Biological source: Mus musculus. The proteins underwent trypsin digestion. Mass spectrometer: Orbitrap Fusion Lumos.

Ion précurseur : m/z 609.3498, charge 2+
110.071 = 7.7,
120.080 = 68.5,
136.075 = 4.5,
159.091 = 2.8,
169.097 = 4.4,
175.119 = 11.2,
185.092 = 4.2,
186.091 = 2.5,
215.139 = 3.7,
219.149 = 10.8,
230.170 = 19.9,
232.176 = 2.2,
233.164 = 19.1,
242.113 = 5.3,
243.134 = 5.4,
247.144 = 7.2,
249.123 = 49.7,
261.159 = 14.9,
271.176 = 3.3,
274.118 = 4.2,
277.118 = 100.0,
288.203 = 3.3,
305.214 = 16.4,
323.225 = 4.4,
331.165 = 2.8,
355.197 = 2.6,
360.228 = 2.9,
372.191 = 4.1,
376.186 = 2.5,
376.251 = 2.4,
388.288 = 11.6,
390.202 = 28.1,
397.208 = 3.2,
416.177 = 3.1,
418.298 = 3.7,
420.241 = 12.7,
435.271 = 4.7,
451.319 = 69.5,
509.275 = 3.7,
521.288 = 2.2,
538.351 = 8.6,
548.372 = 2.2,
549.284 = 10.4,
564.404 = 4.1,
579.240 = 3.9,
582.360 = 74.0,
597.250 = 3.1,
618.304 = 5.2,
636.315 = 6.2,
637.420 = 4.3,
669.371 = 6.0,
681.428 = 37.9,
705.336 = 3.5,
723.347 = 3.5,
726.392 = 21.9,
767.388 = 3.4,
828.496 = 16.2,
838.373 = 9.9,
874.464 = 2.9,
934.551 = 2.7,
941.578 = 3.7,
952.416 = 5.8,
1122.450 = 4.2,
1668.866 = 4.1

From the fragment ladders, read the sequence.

Precursor (2+) at m/z 609.3498: neutral mass 1216.685 Da.

y ladder (C-terminus first), start = water + proton (19.018):
y1 451.319: +432.301 = K(+304.21)
y2 582.360: +131.041 = M
y3 681.428: +99.068 = V
y4 828.496: +147.068 = F
y5 941.578: +113.082 = L/I
Taking the last y ion from MH+ leaves 276.11 = possibly E + F

Start at 1.007 (a proton) and follow the b series from the N-terminus:
b2 277.118: +276.111 = possibly E + F
b3 390.202: +113.084 = L/I

Result: [276.111 Da]LFVMK(+304.21), incomplete where a mass is shown. I and L are not distinguished.

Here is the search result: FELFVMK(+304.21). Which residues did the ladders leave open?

FE weighs 276.111, for the gap of 276.111.
Calculated mass 1216.685 Da; observed 1216.685 Da.

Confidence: 98%
Marked peaks:
y1: 451.319
y2: 582.360
y3: 681.428
y4: 828.496
y5: 941.578
b2: 277.118
b3: 390.202
b3-H2O: 372.191
a2: 249.123
EL-CO internal: 215.139
FV-CO internal: 219.149
LF-CO internal: 233.164
EL internal: 243.134
FV internal: 247.144
LF internal: 261.159
LFV internal: 360.228
imm F: 120.080
whole tag: 305.214